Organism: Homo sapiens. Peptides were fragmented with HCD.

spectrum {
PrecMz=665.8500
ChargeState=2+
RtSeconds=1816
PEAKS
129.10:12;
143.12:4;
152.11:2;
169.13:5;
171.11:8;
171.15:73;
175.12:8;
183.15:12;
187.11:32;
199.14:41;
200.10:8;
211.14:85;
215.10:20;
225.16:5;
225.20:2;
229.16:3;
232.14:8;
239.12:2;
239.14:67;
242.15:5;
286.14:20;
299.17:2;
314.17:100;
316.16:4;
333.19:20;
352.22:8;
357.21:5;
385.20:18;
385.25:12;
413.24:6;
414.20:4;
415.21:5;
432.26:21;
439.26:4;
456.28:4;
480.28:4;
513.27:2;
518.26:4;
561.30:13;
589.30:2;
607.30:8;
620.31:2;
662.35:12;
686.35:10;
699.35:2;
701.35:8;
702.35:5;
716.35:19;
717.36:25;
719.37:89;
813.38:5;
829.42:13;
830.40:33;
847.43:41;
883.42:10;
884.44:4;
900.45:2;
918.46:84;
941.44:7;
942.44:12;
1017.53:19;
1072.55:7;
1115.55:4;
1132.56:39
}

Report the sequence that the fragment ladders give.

From precursor m/z 665.8500 and charge 2+, the neutral mass comes to 1329.685 Da.

y ladder from the C-terminus, baseline water + proton = 19.018:
y1 175.12: +156.10 = R
y2 232.14: +57.02 = G
y3 333.19: +101.05 = T
y4 432.26: +99.07 = V
y5 561.30: +129.04 = maybe E
y6 662.35: +101.05 = T
y7 719.37: +57.02 = G
y8 847.43: +128.06 = Q
y9 918.46: +71.03 = A
y10 1017.53: +99.07 = V
y11 1132.56: +115.03 = D
Last y -> MH+ (whole peptide): 198.13 = maybe V + V

b ladder, starting at 1.007 for a proton, read from the N-terminus:
b2 199.14: +198.13 = maybe V + V
b3 314.17: +115.03 = D
b4 413.24: +99.07 = V

These singly charged ions give only part of the sequence: [198.13]DVAQGT[129.04]VTGR.

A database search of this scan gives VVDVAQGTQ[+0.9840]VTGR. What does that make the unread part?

- VV: calculated 198.137, observed 198.13
- Q[+0.9840]: calculated 129.043, observed 129.04
The whole peptide comes to 1329.689 Da, against 1329.685 measured.

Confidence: 99%
Matched peaks: y1 at 175.12, y2 at 232.14, y3 at 333.19, y4 at 432.26, y5 at 561.30, y6 at 662.35, y7 at 719.37, y8 at 847.43, y9 at 918.46, y10 at 1017.53, y11 at 1132.56, b2 at 199.14, b3 at 314.17, b4 at 413.24, y3-NH3 at 316.16, y7-H2O at 701.35, y8-H2O at 829.42, y8-NH3 at 830.40, y8-H2O²⁺ at 415.21, y9-H2O at 900.45, a2 at 171.15, a4 at 385.25, internal VA-CO at 143.12, internal VA at 171.11, internal VD-CO at 187.11, internal AQ at 200.10, internal VD at 215.10, internal DVA at 286.14, internal VAQ at 299.17, internal DVAQ at 414.20